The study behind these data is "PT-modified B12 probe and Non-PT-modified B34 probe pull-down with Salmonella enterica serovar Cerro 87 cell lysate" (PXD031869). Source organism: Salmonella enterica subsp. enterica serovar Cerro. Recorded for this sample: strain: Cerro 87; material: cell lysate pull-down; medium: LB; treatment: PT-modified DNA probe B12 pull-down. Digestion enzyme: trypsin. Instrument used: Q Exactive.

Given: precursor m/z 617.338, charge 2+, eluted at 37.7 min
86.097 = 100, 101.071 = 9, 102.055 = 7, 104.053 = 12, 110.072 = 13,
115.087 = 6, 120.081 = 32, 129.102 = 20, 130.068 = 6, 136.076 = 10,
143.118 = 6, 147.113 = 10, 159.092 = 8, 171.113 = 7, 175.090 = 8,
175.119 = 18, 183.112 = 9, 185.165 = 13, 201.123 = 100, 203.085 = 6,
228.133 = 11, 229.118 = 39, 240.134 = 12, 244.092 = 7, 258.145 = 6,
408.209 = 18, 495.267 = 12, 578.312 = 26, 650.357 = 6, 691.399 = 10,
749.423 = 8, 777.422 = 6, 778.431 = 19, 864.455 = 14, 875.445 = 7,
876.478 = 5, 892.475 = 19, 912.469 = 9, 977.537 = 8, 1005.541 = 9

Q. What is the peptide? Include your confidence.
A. DILNSIGISSSK
Est. probability: 99%
Lower-ranked matches: none close

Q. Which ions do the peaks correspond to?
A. 86.097 -> imm. L/I; 129.102 -> y1-H2O; 143.118 -> internal IG-CO; 147.113 -> y1; 171.113 -> internal IG; 201.123 -> a2; 228.133 -> internal LN; 229.118 -> b2; 240.134 -> internal SIG-H2O; 258.145 -> internal SIG; 408.209 -> y4; 578.312 -> y6; 691.399 -> y7; 778.431 -> y8; 875.445 -> y9-NH3; 892.475 -> y9

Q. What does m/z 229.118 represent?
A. m/z 229.118: b2, the first 2 residues (DI), charge 1+.

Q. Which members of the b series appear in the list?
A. b2.

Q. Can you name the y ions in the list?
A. y1, y4, y6, y7, y8 and y9.

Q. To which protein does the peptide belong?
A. SPI-1 type 3 secretion system translocon protein SctB (sctB1, P0CL47, Salmonella typhimurium), residues 34 to 45 (not unique: other genes encoding it, 5).